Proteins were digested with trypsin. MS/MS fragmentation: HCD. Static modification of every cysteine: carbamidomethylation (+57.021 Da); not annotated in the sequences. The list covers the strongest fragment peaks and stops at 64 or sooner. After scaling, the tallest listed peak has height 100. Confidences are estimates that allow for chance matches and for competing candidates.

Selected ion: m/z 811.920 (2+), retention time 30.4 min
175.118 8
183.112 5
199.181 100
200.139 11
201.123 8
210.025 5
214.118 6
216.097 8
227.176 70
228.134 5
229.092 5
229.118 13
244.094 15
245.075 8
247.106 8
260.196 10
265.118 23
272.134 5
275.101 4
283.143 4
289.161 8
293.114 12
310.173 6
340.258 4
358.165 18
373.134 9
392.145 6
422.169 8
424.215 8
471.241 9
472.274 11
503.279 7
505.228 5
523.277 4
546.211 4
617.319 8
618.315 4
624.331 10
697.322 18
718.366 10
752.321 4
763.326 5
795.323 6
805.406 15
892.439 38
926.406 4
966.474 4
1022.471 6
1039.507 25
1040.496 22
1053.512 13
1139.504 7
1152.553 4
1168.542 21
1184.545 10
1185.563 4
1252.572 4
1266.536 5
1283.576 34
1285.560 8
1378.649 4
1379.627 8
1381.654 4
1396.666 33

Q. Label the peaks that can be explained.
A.
a(2)	199.181
internal-ID-CO	201.123
internal-TN	216.097
b(2)	227.176
internal-NN	229.092
internal-ID	229.118
internal-NE	244.094
internal-DE	245.075
y(2)	260.196
b(3)	340.258
internal-DEF	392.145
internal-IIDE	471.241
y(4)	503.279
internal-IDEF	505.228
y(5)	617.319
y(6)	718.366
y(7)	805.406
y(8)	892.439
y(9)-NH3	1022.471
y(9)	1039.507
y(10)	1168.542
y(11)-NH3	1266.536
y(11)	1283.576
y(12)-H2O	1378.649
y(12)-NH3	1379.627
y(12)	1396.666

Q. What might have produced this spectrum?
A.
1. IIIDEFSSTNNEIK (0.99)

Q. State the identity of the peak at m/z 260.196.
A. m/z 260.196, ion y(2), the last 2 residues (IK), charge 1+.

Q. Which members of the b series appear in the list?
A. b2 and b3.

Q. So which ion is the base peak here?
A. Ion: a(2). m/z: 199.181. Corresponds to the first 2 residues (II), charge 1+, minus CO.